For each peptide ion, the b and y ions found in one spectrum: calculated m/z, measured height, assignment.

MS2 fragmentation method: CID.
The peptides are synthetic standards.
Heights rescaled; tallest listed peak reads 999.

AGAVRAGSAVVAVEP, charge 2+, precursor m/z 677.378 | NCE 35
200.1030	1	b3
245.1132	29	y2
292.1692	1	b7^2
299.1714	2	b4
335.6852	1	b8^2
344.1816	9	y3
371.2037	5	b9^2
415.2187	21	y4
420.7379	5	b10^2
455.2725	10	b5
470.2722	38	b11^2
505.7907	231	b12^2
514.2871	21	y5
526.3096	9	b6
528.2958	2	y11^2
555.3250	380	b13^2
577.8300	1	y12^2
583.3311	8	b7
613.3486	7	y13^2
613.3555	7	y6
619.8462	999	b14^2
641.8593	7	y14^2
670.3631	2	b8
684.3926	1	y7
741.4002	12	b9
771.4247	3	y8
828.4462	1	y9
840.4686	75	b10
899.4833	3	y10
939.5370	114	b11
1010.5742	66	b12
1055.5844	3	y11
1109.6426	286	b13
1154.6528	1	y12
1225.6899	1	y13
1238.6852	56	b14

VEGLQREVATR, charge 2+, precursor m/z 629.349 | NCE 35
229.1183	21	b2
276.1666	14	y2
286.1397	21	b3
342.1954	1	b6^2
347.2037	31	y3
366.2116	11	y6^2
399.2238	3	b4
406.7167	2	b7^2
430.2408	8	y7^2
446.2722	128	y4
456.2509	3	b8^2
486.7829	9	y8^2
491.7694	3	b9^2
515.2936	999	y9^2
527.2824	4	b5
575.3148	58	y5
579.8149	13	y10^2
683.3835	31	b6
731.4158	6	y6
812.4261	92	b7
859.4744	1	y7
911.4945	42	b8
982.5316	47	b9
1029.5800	1	y9
1083.5793	67	b10

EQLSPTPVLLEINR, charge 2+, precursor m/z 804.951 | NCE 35
258.1085	38	b2
289.1619	36	y2
371.1925	47	b3
402.2459	83	y3
428.7662	1	y7^2
458.2245	72	b4
477.2926	41	y8^2
527.8164	13	y9^2
531.2885	297	y4
555.2773	6	b5
576.3428	122	y10^2
644.3726	176	y5
656.3250	36	b6
676.4008	90	y12^2
740.4301	9	y13^2
753.3777	2	b7
757.4567	240	y6
852.4462	29	b8
856.5251	11	y7
953.5778	555	y8
965.5302	28	b9
1054.6255	41	y9
1078.6143	58	b10
1151.6783	999	y10
1207.6569	23	b11
1238.7103	285	y11
1320.7410	18	b12
1351.7944	109	y12
1434.7838	8	b13
1479.8529	1	y13

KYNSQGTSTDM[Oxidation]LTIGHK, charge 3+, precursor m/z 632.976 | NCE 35
247.1239	18	b4^2
278.1661	25	y5^2
284.1717	51	y2
292.1656	28	b2
311.1532	20	b5^2
339.6639	14	b6^2
341.1932	229	y3
390.1878	46	b7^2
406.2085	35	b3
408.2258	176	y7^2
433.7038	56	b8^2
454.2773	259	y4
465.7393	137	y8^2
484.2276	54	b9^2
493.2405	73	b4
516.2631	179	y9^2
541.7411	48	b10^2
555.3250	370	y5
559.7792	137	y10^2
610.3030	172	y11^2
615.2588	999	b11^2
621.2991	637	b5
668.4090	162	y6
671.8008	16	b12^2
678.3206	79	b6
702.8430	21	y13^2
722.3246	95	b13^2
746.3590	71	y14^2
779.3682	237	b7
803.3805	310	y15^2
807.3774	112	b15^2
815.4444	135	y7
866.4003	193	b8
875.9069	257	b16^2
884.9122	909	y16^2
930.4713	127	y8
967.4479	58	b9
1031.5190	53	y9
1082.4749	102	b10
1118.5510	85	y10
1219.5988	3	y11
1229.5103	34	b11
1276.6201	16	y12
1342.5944	7	b12
1404.6787	2	y13
1443.6421	6	b13

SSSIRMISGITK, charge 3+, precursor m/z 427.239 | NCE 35
147.1128	42	y1
175.0713	77	b2
181.1259	1	y3^2
209.6366	2	y4^2
248.1605	4	y2
253.1527	12	y5^2
262.1034	5	b3
266.1479	6	b5^2
309.6947	6	y6^2
331.6682	10	b6^2
361.2445	15	y3
375.1874	14	b4
375.2149	14	y7^2
388.2102	62	b7^2
418.2660	49	y4
453.2655	36	y8^2
460.2369	5	b9^2
505.2980	104	y5
509.8075	89	y9^2
516.7789	5	b10^2
531.2885	8	b5
553.3235	999	y10^2
567.3028	39	b11^2
596.8395	99	y11^2
618.3821	14	y6
662.3290	14	b6
749.4226	13	y7
775.4131	3	b7
862.4451	2	b8
919.4666	1	b9
1018.6078	1	y9
1032.5507	1	b10

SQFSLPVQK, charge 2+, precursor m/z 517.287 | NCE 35
147.1128	5	y1
216.0979	447	b2
236.1499	1	y4^2
275.1714	18	y2
336.2080	2	y6^2
363.1663	183	b3
374.2398	9	y3
409.7422	29	y7^2
450.1983	53	b4
471.2926	553	y4
473.7715	17	y8^2
563.2824	158	b5
584.3766	118	y5
660.3351	5	b6
671.4086	430	y6
759.4036	19	b7
818.4771	999	y7
887.4622	66	b8
946.5356	1	y8

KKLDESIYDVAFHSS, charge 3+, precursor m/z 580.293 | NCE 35
193.0819	53	y2
239.1082	12	y4^2
243.1577	28	b4^2
257.1972	10	b2
274.6268	17	y5^2
324.1610	61	y6^2
330.1408	82	y3
351.1951	22	b6^2
370.2813	27	b3
381.6745	41	y7^2
407.7371	316	b7^2
463.2061	374	y8^2
477.2092	439	y4
485.3082	137	b4
489.2687	370	b8^2
519.7482	63	y9^2
546.7822	809	b9^2
548.2463	999	y5
563.2642	171	y10^2
596.3164	639	b10^2
614.3508	100	b5
627.7855	42	y11^2
631.8350	816	b11^2
647.3148	447	y6
685.2990	41	y12^2
701.3828	111	b6
705.3692	181	b12^2
762.3417	682	y7
773.8986	480	b13^2
805.8885	249	y14^2
814.4669	438	b7
925.4050	534	y8
977.5302	59	b8
1038.4891	32	y9
1092.5571	38	b9
1262.6627	2	b11

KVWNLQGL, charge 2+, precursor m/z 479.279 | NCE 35
159.0946	15	immonium W
189.1234	349	y2
228.1707	157	b2
317.1819	485	y3
321.1921	16	b5^2
385.2214	51	b6^2
413.7321	128	b7^2
414.2500	300	b3
430.2660	208	y4
528.2929	138	b4
544.3090	192	y5
641.3770	833	b5
730.3882	490	y6
769.4355	999	b6
826.4570	176	b7
829.4567	8	y7

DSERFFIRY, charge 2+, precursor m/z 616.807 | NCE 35
182.0812	3	y1
203.0663	3	b2
299.6710	1	y4^2
318.1428	1	b5^2
332.1089	3	b3
338.1823	28	y2
373.2052	8	y5^2
391.6770	4	b6^2
448.2191	3	b7^2
451.2558	205	y6^2
451.2664	205	y3
488.2100	25	b4
515.7771	17	y7^2
526.2696	134	b8^2
559.2931	999	y8^2
598.3348	51	y4
635.2784	10	b5
745.4032	93	y5
782.3468	47	b6
895.4308	70	b7
901.5043	1	y6
1030.5469	1	y7
1051.5320	1	b8